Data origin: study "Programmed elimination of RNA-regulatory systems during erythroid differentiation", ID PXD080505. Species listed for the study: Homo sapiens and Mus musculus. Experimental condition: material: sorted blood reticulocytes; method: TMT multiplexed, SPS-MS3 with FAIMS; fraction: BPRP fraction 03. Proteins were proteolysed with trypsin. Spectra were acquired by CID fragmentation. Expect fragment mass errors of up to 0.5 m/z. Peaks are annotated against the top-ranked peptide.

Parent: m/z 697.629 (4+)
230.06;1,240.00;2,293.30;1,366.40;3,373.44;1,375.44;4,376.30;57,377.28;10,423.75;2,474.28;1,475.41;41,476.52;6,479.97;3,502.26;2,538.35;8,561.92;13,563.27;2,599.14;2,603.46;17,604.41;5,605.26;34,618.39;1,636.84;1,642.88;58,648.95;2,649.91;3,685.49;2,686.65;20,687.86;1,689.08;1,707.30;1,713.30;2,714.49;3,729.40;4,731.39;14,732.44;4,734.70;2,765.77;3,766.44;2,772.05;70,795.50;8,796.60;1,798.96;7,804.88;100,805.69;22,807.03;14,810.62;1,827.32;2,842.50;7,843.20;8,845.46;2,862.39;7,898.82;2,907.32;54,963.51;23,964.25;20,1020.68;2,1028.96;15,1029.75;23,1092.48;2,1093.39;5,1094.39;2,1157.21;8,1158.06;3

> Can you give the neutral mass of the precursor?
Evaluating 4 × (m/z − 1.00728) gives 2786.487 Da.

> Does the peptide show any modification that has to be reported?
Yes. Present: a TMT 6/10/11-plex tag on the N-terminus, a TMT 6/10/11-plex tag on K1 and a TMT 6/10/11-plex tag on K20.

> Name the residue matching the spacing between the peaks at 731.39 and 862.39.
Measured gap 131.00 versus residue mass 131.04: a match to methionine (M).

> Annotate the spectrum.
y1 +K[+229.1629] at 376.30 | y2 +V at 475.41 | y3 +Q at 603.46 | y4 +Q at 731.39 | y4^2 at 366.40 | y5 +M at 862.39 | b12^2 at 807.03 | b13^2 +A at 842.50 | b14^2 +E at 907.32 | b15^2 +L at 963.51 | b16^2 +M at 1028.96 | b17^2 +Q at 1093.39 | b18^2 +Q at 1157.21 | y4-NH3 at 714.49 | y1 isotope at 377.28 | y2 isotope at 476.52 | y3 isotope at 604.41 | y4 isotope at 732.44

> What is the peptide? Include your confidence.
[+229.1629]-K[+229.1629]NPGVGNGDDEAAELMQQVK[+229.1629]
Chance of being right: 0.99
Could also be: none found

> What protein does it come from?
Microtubule-associated protein RP/EB family member 1 (Mapre1, Q61166, Mus musculus), residues 182 to 201.

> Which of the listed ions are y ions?
y1, y2, y3, y4 and y5.